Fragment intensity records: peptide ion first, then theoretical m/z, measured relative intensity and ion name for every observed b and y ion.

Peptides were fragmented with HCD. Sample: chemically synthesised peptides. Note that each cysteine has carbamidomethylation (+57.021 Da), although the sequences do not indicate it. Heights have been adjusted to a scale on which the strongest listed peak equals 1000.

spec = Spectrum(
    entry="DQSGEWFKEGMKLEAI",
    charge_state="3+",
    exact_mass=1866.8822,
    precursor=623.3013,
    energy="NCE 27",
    moz=np.array([132.102,203.139,244.093,331.125,583.318,676.358,740.879,761.423,769.390,812.906,833.383,890.465]),
    rel_int=np.array([169,53,396,48,47,70,50,29,245,1000,30,56]),
    assignment=["y1","y2","b2","b3","y10^2","y11^2","y12^2","y7","y13^2","y14^2","b14^2","y8"]
)

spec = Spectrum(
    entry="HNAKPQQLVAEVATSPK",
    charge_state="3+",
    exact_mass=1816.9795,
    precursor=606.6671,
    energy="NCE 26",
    moz=np.array([147.113,244.166,252.109,274.651,323.146,331.198,338.680,402.709,432.245,451.241,459.251,503.282,508.785,544.304,602.351,608.825,658.359,676.353,684.380,693.878,731.393,744.402,748.428,783.946,787.918,802.430,840.968,901.499,917.495,1014.583,1142.642,1367.753]),
    rel_int=np.array([32,462,334,19,63,181,39,152,93,212,799,158,769,257,216,355,185,123,178,107,325,75,60,469,29,1000,965,690,27,233,40,78]),
    assignment=["y1","y2","b2","b5^2","b3","y3","b6^2","b7^2","y4","b4","b8^2","y5","b9^2","b10^2","y6","b11^2","b12^2","b6","y13^2","b13^2","y7","b14^2","y14^2","y15^2","b15^2","y8","y16^2","y9","b8","y10","y11","y13"]
)

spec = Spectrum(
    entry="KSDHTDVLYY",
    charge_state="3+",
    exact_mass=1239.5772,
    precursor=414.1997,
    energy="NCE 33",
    moz=np.array([166.084,182.081,285.138,331.161,342.651,345.145,392.185,448.727,468.220,569.268,684.295,783.363,896.447]),
    rel_int=np.array([7,1000,33,16,611,68,226,45,100,41,418,518,214]),
    assignment=["b3^2","y1","b5^2","b3","b6^2","y2","b7^2","b8^2","b4","b5","b6","b7","b8"]
)

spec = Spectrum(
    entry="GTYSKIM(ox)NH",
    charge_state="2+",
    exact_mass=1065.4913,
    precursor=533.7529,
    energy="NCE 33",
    moz=np.array([156.077,159.076,270.120,373.187,409.172,417.155,454.718,505.242,530.239,537.267,650.351,658.334,745.366,908.429]),
    rel_int=np.array([1000,380,316,166,178,345,622,394,567,135,174,340,957,415]),
    assignment=["y1","b2","y2","y6^2","b4","y3","y7^2","y8^2","y4","b5","b6","y5","y6","y7"]
)

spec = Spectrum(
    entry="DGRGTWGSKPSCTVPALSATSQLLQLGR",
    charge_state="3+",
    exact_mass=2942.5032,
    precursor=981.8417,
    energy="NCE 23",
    moz=np.array([175.119,232.140,329.157,345.224,473.283,487.226,586.367,673.305,695.812,727.920,745.346,817.359,829.391,885.933,914.542,929.449,945.454,964.968,1000.036,1015.589,1086.627,1173.659,1179.579,1454.833,1489.685]),
    rel_int=np.array([156,78,72,83,82,61,91,143,62,385,1000,132,163,184,70,129,251,137,86,102,126,245,85,602,97]),
    assignment=["y1","y2","b3","y3","y4","b5","y5","b6","b13^2","y14^2","b14^2","b8","b16^2","b17^2","y8","b18^2","b9","b19^2","y19^2","y9","y10","y11","b23^2","y14","b14"]
)

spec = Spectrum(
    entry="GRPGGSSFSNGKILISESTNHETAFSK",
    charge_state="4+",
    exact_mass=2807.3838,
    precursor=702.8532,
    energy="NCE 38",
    moz=np.array([147.113,214.130,234.145,381.213,410.203,417.199,425.226,452.250,502.731,512.258,553.298,561.265,566.778,599.290,623.320,659.341,669.302,679.862,682.341,725.844,746.358,782.386,819.400,833.390,833.410,933.442,947.433,995.503,1004.454,1034.490,1121.522,1132.549,1250.565,1337.597]),
    rel_int=np.array([849,525,902,282,98,85,115,167,86,274,278,255,128,639,1000,83,287,391,387,148,512,95,254,513,513,227,487,96,574,123,190,268,88,402]),
    assignment=["y1","b2","y2","y3","y7^2","b9^2","b5","y4","b11^2","b6","y5","y10^2","b12^2","b7","b13^2","y18^3","y12^2","b14^2","y6","y13^2","b8","y14^2","y7","b9","y24^3","y8","b10","b20^2","b11","y9","y10","b12","y11","y12"]
)

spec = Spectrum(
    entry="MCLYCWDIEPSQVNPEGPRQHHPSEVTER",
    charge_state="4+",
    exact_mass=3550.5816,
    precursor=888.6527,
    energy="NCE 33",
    moz=np.array([175.119,292.078,405.162,409.206,477.736,504.278,568.226,585.956,623.970,633.320,699.679,720.352,728.256,728.690,736.871,761.040,765.382,804.055,817.405,829.903,878.430,935.451,954.464,984.985,995.462,1029.363,1049.015,1092.531,1141.057,1205.578,1262.120,1319.634]),
    rel_int=np.array([204,806,552,84,23,91,84,36,29,32,22,53,39,33,47,370,327,34,438,47,656,433,79,263,29,85,108,174,1000,267,99,106]),
    assignment=["y1","b2","b3","y7^2","y8^2","y4","b4","y15^3","y16^3","y5","y18^3","y6","b5","y19^3","y12^2","y20^3","y13^2","y21^3","y7","y14^2","y15^2","y16^2","y8","y17^2","y25^3","b7","y18^2","y19^2","y20^2","y21^2","y22^2","y23^2"]
)

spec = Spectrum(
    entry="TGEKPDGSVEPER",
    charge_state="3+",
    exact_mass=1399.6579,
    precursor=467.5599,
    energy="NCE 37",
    moz=np.array([159.076,175.119,201.111,288.119,304.162,315.166,386.677,401.214,416.214,493.233,530.257,557.280,628.294,629.325,650.312,685.315,716.357,772.347,773.379,871.416,888.406,985.458]),
    rel_int=np.array([113,478,90,52,99,16,8,1000,32,26,375,14,21,125,9,50,30,196,169,43,58,207]),
    assignment=["b2","y1","y3^2","b3","y2","y5^2","b8^2","y3","b4","y9^2","y4","y10^2","b6","y5","y12^2","b7","y6","b8","y7","b9","y8","y9"]
)

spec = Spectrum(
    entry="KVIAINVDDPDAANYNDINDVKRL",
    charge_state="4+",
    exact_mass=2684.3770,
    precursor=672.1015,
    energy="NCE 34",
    moz=np.array([132.102,228.171,258.187,288.203,320.213,341.255,372.722,412.292,416.298,429.264,486.777,515.366,525.376,543.799,573.288,625.330,626.333,630.393,639.419,682.352,717.870,718.873,738.487,744.436,753.389,810.902,853.514,857.520,859.429,916.942,968.541,972.547,1086.590,1249.654]),
    rel_int=np.array([120,127,74,373,105,475,117,678,262,213,129,390,968,312,631,359,150,346,950,542,632,189,200,865,504,411,175,272,1000,74,538,316,424,122]),
    assignment=["y1","b2","y4^2","y2","b6^2","b3","y6^2","b4","y3","y7^2","y8^2","y4","b5","y9^2","y15^3","y10^2","b12^2","y5","b6","y11^2","y12^2","b14^2","b7","y6","y13^2","y14^2","b8","y7","y15^2","y16^2","b9","y8","y9","y10"]
)

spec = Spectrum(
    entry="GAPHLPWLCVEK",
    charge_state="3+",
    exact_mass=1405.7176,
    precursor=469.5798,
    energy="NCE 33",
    moz=np.array([129.066,147.113,276.155,363.178,375.224,380.200,466.239,476.262,535.254,573.314,639.837,648.339,759.394,931.471,1044.555]),
    rel_int=np.array([275,741,236,107,389,115,123,310,1000,156,91,472,253,597,163]),
    assignment=["b2","y1","y2","b4","y3","b7^2","y7^2","b5","y4","b6","y10^2","y5","b7","y7","y8"]
)

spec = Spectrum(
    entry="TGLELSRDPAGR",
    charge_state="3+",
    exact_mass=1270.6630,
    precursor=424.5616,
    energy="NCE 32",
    moz=np.array([159.076,175.119,200.619,232.140,272.160,303.178,336.183,379.699,400.230,436.241,500.762,514.287,515.257,557.304,585.815,671.358,758.390,872.447,1000.517]),
    rel_int=np.array([180,109,9,24,34,20,17,126,1000,390,582,1,41,311,499,1,2,3,1]),
    assignment=["b2","y1","y4^2","y2","b3","y3","y6^2","y7^2","y4","y8^2","y9^2","b5","y5","y10^2","y11^2","y6","y7","b8","y9"]
)

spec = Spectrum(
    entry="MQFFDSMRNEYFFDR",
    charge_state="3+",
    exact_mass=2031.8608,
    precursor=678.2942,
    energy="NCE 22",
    moz=np.array([175.119,260.106,407.175,437.214,522.226,554.243,573.770,584.283,639.290,643.768,669.270,682.806,725.300,740.320,747.346,813.854,876.389,887.388,951.417,990.432]),
    rel_int=np.array([19,321,55,9,4,5,12,21,11,19,8,70,7,88,23,242,6,1000,133,5]),
    assignment=["y1","b2","b3","y3","b8^2","b4","y8^2","y4","y9^2","b10^2","b5","y10^2","b11^2","y11^2","y5","y12^2","y6","y13^2","y14^2","y7"]
)

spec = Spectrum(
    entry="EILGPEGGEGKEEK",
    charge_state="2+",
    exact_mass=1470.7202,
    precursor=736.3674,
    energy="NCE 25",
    moz=np.array([147.113,243.134,276.155,356.218,405.198,413.239,481.725,510.292,530.251,533.293,558.762,590.314,598.793,615.304,639.335,663.315,671.846,696.356,719.357,753.378,776.378,833.400,882.420,939.442,962.443,1059.495,1067.537,1116.517,1196.579,1229.601,1325.622]),
    rel_int=np.array([48,349,104,87,39,60,3,5,215,7,584,54,3,1000,20,8,75,10,23,6,53,143,18,4,22,269,12,380,49,140,36]),
    assignment=["y1","b2","y2","b3","y3","b4","y9^2","b5","y10^2","y4","y11^2","y5","b12^2","y12^2","b6","b13^2","y13^2","b7","y6","b8","y7","y8","b9","b10","y9","y10","b11","y11","b12","y12","b13"]
)